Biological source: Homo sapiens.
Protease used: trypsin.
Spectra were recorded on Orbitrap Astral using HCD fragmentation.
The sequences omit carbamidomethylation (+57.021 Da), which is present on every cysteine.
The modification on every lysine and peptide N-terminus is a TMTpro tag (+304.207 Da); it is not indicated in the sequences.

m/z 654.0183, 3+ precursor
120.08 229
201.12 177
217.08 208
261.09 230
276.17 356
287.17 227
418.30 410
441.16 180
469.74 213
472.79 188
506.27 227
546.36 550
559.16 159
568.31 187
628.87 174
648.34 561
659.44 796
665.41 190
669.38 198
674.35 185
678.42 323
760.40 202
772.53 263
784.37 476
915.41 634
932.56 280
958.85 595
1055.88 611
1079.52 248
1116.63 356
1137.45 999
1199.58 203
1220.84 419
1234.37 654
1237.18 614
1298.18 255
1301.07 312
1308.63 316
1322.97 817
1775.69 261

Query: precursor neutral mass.
1959.033 Da, from (m/z − 1.00728) × 3.

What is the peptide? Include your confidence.
IQLLCLMEMTFTR, probability 99%

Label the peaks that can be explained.
F immonium (120.08) | y2 (276.17) | b1 (418.30) | y4-H2O (506.27) | b2 (546.36) | precursor-NH3^3+ (648.34) | b3 (659.44) | b4 (772.53) | y6 (784.37) | y7 (915.41) | b5 (932.56)